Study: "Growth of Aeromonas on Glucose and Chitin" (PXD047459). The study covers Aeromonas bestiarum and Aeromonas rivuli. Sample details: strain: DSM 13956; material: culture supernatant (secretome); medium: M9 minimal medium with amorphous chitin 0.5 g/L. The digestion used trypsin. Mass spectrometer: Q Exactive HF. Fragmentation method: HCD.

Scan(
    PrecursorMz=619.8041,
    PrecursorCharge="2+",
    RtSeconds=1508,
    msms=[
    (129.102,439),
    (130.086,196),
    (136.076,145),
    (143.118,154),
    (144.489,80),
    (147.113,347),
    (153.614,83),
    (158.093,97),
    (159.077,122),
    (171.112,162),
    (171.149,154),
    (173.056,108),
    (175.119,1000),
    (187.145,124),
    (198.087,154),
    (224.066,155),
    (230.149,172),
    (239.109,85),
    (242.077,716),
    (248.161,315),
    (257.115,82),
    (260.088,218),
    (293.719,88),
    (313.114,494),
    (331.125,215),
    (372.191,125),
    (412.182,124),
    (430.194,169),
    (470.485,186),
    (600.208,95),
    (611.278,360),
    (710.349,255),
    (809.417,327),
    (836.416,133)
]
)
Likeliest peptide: DGSAVVVGYTDR, 0.99
PTMs: none; Molecular formula: C52H83N15O20; Monoisotopic mass: 1237.5939 Da; Mass error: -0.2 ppm; Matched intensity: 61%; Cleavages seen: 7 of 11; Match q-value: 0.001; Precursor neutral mass: 1237.594 Da
Labelled peaks: 175.119 (y1); 611.278 (y5); 710.349 (y6); 809.417 (y7); 173.056 (b2); 260.088 (b3); 331.125 (b4); 430.194 (b5); 158.093 (y1-NH3); 242.077 (b3-H2O); 313.114 (b4-H2O); 412.182 (b5-H2O); 143.118 (internal AV-CO); 159.077 (internal SA); 171.112 (internal AV); 136.076 (imm. Y)